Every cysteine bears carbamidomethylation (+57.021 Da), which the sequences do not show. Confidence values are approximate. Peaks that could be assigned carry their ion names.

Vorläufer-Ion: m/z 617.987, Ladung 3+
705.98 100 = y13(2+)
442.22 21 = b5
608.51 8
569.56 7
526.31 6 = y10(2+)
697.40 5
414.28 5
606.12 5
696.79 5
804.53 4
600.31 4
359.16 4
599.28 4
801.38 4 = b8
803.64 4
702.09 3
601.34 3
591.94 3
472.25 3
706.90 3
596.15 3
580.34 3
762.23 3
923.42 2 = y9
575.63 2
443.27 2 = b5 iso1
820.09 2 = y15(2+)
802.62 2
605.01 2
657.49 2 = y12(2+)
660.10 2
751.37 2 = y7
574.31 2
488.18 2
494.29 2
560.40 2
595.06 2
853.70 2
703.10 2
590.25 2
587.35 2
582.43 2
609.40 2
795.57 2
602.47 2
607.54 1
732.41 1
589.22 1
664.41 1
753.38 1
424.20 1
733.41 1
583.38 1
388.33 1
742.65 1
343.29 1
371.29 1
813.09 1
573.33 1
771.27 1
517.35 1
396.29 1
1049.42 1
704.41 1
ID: GGVDIPYVQGDSGIFVTK
Confidence in the match: 99%
Backbone bonds with an ion: 6 of 17
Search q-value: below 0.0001
Measured neutral mass: 1850.939 Da
Order taken from the database: G1-V3, D4-I5, Y7-V8, G10-D11, S12-K18

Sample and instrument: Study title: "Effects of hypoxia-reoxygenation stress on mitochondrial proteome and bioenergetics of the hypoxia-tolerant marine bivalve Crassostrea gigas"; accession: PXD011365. Taxon: Magallana gigas. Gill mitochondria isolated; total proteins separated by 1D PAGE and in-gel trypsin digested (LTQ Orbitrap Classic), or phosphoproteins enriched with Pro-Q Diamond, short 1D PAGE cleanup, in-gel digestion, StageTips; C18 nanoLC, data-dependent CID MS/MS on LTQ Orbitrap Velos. Experimental condition: material: gill mitochondria; extract: phosphoprotein-enriched mitochondrial proteins. The peptides result from digestion with trypsin. MS2 resolution: low (0.5 m/z tolerance).